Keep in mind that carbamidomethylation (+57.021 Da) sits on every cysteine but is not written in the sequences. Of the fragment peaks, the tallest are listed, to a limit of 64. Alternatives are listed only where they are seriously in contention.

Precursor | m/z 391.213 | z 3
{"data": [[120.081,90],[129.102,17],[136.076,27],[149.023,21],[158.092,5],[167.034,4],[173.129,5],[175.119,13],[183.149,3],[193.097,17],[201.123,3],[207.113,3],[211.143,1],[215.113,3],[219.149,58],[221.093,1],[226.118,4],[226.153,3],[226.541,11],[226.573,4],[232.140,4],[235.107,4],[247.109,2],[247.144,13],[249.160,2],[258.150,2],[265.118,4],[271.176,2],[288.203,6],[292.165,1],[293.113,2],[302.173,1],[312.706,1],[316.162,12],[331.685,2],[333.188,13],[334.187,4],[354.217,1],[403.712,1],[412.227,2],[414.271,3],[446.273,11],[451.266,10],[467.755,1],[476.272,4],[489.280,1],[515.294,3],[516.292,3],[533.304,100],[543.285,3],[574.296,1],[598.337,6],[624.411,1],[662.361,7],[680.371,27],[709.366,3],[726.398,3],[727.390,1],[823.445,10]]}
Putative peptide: GYKPQFYIR
P(correct): 99%
Modifications: none | Explained intensity: 36% | Cleavages seen: 7 of 8 | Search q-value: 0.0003 | Protein match: Elongation factor Tu (tuf, A0ABX5QRM1) | Measured neutral mass: 1170.617 Da | Stretches of unproven order: G1-Y2
Fragment annotation: 120.08 [imm. F]; 136.08 [imm. Y]; 158.09 [y1-NH3]; 175.12 [y1]; 193.10 [a2]; 215.11 [b4-NH3 2+]; 221.09 [b2]; 271.18 [y2-NH3]; 288.20 [y2]; 403.71 [y6-NH3 2+]; 412.23 [y6 2+]; 451.27 [y3]; 467.76 [y7-NH3 2+]; 476.27 [y7 2+]; 574.30 [b5]; 598.34 [y4]; 709.37 [y5-NH3]; 726.40 [y5]; 823.45 [y6]

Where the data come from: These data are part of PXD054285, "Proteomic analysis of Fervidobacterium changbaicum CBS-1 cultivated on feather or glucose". Source species: Fervidobacterium changbaicum. Recorded for this sample: strain: CBS-1; genome: CP026721. The digestion used trypsin. The instrument was Orbitrap Exploris 480.